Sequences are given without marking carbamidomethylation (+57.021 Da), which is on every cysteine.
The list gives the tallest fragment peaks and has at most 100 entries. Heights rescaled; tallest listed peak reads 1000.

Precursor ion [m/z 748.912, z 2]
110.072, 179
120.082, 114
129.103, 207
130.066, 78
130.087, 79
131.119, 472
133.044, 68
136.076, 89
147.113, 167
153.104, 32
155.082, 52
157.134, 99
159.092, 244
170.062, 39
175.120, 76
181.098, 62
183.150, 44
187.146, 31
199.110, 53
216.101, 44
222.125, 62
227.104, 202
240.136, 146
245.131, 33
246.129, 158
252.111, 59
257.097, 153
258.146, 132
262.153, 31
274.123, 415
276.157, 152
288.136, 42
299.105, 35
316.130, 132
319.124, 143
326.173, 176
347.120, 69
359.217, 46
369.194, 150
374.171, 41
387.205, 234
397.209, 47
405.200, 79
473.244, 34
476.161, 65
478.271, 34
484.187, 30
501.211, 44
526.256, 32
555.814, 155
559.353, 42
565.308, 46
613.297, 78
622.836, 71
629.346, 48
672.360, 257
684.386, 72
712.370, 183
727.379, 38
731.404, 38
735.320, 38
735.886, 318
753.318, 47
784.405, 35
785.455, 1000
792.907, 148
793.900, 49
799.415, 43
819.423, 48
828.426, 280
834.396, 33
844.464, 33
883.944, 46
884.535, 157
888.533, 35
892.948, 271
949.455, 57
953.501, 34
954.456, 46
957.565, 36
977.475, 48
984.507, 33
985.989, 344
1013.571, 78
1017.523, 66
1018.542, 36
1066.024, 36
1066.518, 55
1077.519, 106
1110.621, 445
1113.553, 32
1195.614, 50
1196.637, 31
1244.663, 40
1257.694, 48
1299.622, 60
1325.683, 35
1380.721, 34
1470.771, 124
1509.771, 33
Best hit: (pyro)-QKFPEVPEVVVSR
Confidence in the match: 99%
Alternatives: none
PTMs: cyclisation to pyroglutamate on the N-terminus; Elemental formula: C69H109N17O20; Calculated monoisotopic mass: 1495.8035 Da; Intensity explained: 30%; Backbone bonds with an ion: 8 of 12; From protein: TGF-beta-activated kinase 1 and MAP3K7-binding protein 2 (TAB2, Q9NYJ8); Position in protein: 18-30; Protein's organism: Homo sapiens
Fragment annotation:
mz,ion
120.08,imm(F)
175.12,y1
222.13,b2-18
240.14,b2
262.15,y2
326.17,PEV internal
369.19,b3-18
374.17,FPE internal
387.21,b3
473.24,FPEV internal
555.81,y10^2
559.35,y5
613.30,b5
629.35,y11^2
684.39,y12-18^2
712.37,b6
785.46,y7
1013.57,y9
1110.62,y10
1257.69,y11

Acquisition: Species of origin: Homo sapiens. Experimental condition: strain: HEK293T; material: cells; genotype: overexpression of Flag-tagged human RIPK1; treatment: anti-Flag pull-down of Flag-RIPK1; extract: anti-Flag immunoprecipitate, in-gel tryptic digest. The proteins were cleaved with trypsin. Fragment spectra were generated by HCD and measured on Orbitrap Fusion.